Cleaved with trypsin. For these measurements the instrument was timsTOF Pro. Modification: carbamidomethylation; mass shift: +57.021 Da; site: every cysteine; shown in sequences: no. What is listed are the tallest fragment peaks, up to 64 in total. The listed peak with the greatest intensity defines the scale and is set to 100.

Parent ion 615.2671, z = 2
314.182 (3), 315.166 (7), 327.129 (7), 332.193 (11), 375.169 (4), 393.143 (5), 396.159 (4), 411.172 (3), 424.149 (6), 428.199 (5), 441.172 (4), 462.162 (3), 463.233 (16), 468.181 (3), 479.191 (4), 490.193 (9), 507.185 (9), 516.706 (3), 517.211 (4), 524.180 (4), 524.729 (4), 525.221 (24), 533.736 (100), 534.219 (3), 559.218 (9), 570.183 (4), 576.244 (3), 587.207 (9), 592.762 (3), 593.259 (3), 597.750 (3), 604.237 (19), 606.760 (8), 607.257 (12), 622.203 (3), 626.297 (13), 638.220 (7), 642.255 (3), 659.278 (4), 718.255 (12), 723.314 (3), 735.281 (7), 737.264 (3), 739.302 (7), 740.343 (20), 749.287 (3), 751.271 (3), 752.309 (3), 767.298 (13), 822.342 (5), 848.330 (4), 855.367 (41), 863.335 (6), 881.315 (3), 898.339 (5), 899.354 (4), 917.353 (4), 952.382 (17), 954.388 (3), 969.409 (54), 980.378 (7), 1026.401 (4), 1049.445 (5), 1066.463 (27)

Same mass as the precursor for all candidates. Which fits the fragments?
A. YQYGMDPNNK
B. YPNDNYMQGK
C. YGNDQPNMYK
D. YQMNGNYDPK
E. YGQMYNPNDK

B fits best.

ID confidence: high
Explained peaks: 332.193 y3; 463.233 y4; 626.297 y5; 740.343 y6; 855.367 y7; 969.409 y8; 1066.463 y9; 533.736 y9++; 375.169 b3; 490.193 b4; 604.237 b5; 767.298 b6; 898.339 b7; 1026.401 b8; 314.182 y3-H2O; 315.166 y3-NH3; 723.314 y6-NH3; 952.382 y8-NH3; 1049.445 y9-NH3; 524.729 y9-H2O++; 525.221 y9-NH3++; 587.207 b5-NH3; 749.287 b6-H2O; 881.315 b7-NH3; 576.244 a5; 739.302 a6; 606.760 p-NH3++; 327.129 internal PND; 393.143 internal DNY; 441.172 internal PNDN; 507.185 internal NDNY; 524.180 internal DNYM; 735.281 internal PNDNYM; 607.257 p-NH3++ isotope